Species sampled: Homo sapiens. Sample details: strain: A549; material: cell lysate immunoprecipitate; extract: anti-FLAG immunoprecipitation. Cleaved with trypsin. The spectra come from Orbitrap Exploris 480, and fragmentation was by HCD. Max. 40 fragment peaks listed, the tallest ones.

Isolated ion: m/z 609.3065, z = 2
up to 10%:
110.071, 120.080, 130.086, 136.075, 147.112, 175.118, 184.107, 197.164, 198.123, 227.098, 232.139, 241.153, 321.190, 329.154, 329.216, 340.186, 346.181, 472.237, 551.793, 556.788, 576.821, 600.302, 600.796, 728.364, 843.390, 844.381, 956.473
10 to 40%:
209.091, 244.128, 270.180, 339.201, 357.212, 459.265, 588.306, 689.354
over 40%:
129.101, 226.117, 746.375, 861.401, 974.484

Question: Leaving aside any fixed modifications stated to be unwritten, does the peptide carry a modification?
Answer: No.

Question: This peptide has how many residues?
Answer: 11 residues long.

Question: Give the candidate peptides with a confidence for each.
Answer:
1. DKLDGTEINGR	confident, 99%

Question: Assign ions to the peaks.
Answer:
175.118  y1
226.117  b2-18
232.139  y2
244.128  b2
329.154  y3-17
329.216  a3
339.201  b3-18
340.186  b3-17
346.181  y3
357.212  b3
459.265  y4
472.237  b4
551.793  y10^2+
588.306  y5
600.302  precursor-18^2+
600.796  precursor-17^2+
689.354  y6
728.364  y7-18
746.375  y7
843.390  y8-18
844.381  y8-17
861.401  y8
956.473  y9-18
974.484  y9

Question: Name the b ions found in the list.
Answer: b2, b3 and b4.

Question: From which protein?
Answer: Serine/arginine-rich splicing factor 6 (SRSF6, Q13247), residues 164 to 174.

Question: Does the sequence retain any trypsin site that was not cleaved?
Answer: 1, located after K2.

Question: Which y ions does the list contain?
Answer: y1, y2, y3, y4, y5, y6, y7, y8, y9 and y10.